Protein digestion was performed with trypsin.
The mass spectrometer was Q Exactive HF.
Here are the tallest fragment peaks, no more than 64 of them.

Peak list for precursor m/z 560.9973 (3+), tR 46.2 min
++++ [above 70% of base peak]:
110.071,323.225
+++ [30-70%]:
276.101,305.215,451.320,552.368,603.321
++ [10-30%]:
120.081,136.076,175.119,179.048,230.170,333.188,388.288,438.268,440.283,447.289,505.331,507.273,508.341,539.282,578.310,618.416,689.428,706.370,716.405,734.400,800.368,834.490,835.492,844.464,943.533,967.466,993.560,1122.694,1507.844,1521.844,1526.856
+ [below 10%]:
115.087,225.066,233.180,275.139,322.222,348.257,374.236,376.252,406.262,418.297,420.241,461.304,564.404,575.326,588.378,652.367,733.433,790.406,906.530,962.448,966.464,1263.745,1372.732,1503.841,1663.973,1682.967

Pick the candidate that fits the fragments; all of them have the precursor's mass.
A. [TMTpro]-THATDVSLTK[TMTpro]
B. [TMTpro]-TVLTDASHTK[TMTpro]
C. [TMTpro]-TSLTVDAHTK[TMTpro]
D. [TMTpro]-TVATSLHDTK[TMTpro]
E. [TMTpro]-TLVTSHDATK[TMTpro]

Option: B; peptide: [TMTpro]-TVLTDASHTK[TMTpro].

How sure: confident
Fragment assignments: 451.320 [y1], 552.368 [y2], 689.428 [y3], 406.262 [b1], 505.331 [b2], 618.416 [b3], 834.490 [b5], 110.071 [imm(H)], 305.215 [cleaved tag]